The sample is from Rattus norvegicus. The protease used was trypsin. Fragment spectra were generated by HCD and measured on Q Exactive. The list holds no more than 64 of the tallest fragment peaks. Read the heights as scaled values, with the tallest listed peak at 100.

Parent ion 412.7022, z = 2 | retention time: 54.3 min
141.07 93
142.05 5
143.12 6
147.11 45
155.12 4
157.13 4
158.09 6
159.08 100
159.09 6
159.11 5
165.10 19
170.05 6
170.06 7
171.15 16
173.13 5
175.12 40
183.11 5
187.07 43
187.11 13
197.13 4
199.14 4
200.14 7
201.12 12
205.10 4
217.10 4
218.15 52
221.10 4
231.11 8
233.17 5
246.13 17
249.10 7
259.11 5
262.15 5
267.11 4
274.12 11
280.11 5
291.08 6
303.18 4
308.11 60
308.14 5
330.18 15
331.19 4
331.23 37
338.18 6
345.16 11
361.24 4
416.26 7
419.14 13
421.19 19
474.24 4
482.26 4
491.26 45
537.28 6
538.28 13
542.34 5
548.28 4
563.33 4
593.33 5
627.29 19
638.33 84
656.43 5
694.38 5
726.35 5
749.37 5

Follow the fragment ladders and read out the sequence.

The precursor sits at m/z 412.7022 with charge 2+, so the neutral mass is 823.390 Da.

In the y series, reading runs from the C-terminus and begins at water plus a proton (19.018):
y1 147.11: +128.09 = K
y2 218.15: +71.04 = A
y3 331.23: +113.08 = L/I
y4 491.26: +160.03 = C(+57.02)
y5 638.33: +147.07 = F
Final y -> MH+: 186.07 = perhaps W, or A + D, or E + G (order unknown)

Putting the steps together: {186.07}FC(+57.02)LAK. This is not a full sequence. Any L could be I.

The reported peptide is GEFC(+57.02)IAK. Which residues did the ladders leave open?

186.07: GE, 186.064 by calculation
Total: 823.390 Da calculated, 823.390 Da from the precursor.

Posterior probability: 0.98
Peak identities: a2 = 159.08; y5 = 638.33; internal FC(+57.02) = 308.11; y2 = 218.15; y1 = 147.11; y4 = 491.26; b2 = 187.07; y3 = 331.23; internal FC(+57.02)I = 421.19; internal C(+57.02)I-CO = 246.13; y2-NH3 = 201.12; internal C(+57.02)I = 274.12; internal C(+57.02)IA = 345.16; y2-H2O = 200.14; internal FC(+57.02)-CO = 280.11; y4-NH3 = 474.24